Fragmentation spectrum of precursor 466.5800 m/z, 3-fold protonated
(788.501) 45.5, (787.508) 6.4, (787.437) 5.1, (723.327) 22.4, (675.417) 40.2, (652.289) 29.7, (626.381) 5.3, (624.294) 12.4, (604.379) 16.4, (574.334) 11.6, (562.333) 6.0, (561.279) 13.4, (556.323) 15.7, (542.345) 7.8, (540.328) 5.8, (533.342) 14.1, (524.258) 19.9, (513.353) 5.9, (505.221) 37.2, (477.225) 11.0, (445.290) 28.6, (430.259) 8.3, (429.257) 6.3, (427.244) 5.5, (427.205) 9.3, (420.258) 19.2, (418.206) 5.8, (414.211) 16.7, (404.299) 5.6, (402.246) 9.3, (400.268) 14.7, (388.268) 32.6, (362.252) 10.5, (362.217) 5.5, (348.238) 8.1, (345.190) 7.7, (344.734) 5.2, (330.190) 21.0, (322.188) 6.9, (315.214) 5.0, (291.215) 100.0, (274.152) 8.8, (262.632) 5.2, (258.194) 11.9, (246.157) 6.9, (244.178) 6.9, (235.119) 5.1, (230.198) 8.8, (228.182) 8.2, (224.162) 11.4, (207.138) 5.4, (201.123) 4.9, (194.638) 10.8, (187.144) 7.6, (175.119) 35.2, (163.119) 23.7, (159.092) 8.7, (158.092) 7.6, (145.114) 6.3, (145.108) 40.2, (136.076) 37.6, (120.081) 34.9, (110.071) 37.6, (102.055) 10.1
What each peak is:
| m/z | ion |
|---|---|
| 175.119 | y1 +R |
| 427.205 | y3 +HD |
| 524.258 | y4 +P |
| 262.632 | y4^2 |
| 244.178 | b1 +[+144.1021]-V |
| 430.259 | b2 +W |
| 158.092 | y1-NH3 |
| 626.381 | b4-H2O |
| 102.055 | imm(E) |
| 110.071 | imm(H) |
| 159.092 | imm(W) |
| 145.108 | whole tag |
Proposed peptides: {"[+144.1021]-VWITTEPHDR": "90%"}
Modified residues: an iTRAQ 4-plex tag on the N-terminus
Elemental formula: C60[13C]3H96N17[15N]O18
Calculated mass: 1396.7221 Da
Error: -2.8 ppm
Matched intensity: 19%
Backbone bonds with an ion: 5 of 9
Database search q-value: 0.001
From protein: Dynein axonemal heavy chain 8 (Dnah8, Q91XQ0)
Protein positions: 4234-4243
Taxon: Mus musculus
Precursor neutral mass: 1396.718 Da

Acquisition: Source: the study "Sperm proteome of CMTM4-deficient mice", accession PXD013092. Organism(s): Mus musculus. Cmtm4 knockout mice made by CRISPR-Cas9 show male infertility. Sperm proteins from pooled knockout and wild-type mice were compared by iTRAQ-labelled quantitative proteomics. Recorded for this sample: material: sperm; itraq mix: Cmtm4 knockout and wild type. Proteolysis: trypsin. Instrument used: Q Exactive.